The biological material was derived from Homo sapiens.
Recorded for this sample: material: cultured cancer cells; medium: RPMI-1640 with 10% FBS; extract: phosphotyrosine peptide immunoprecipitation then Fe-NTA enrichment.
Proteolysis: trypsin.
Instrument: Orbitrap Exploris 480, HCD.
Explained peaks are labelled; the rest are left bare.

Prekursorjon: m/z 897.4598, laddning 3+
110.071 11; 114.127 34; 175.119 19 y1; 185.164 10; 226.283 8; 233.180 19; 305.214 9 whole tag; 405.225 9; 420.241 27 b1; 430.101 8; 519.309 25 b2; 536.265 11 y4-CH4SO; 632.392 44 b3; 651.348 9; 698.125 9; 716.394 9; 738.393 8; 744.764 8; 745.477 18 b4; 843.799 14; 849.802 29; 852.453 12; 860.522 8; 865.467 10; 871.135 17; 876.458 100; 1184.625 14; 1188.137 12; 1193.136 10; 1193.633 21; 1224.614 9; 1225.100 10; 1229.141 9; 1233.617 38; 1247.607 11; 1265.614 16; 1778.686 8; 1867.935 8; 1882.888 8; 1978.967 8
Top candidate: (tmtpro)-DVIINQEGEY(ph)IK(tmtpro)M(ox)FMR, probability 50%; alternatively (tmtpro)-DVIINQEGEY(ph)IK(tmtpro)MFM(ox)R, probability 40%
Organism: Homo sapiens; Precursor neutral mass: 2689.358 Da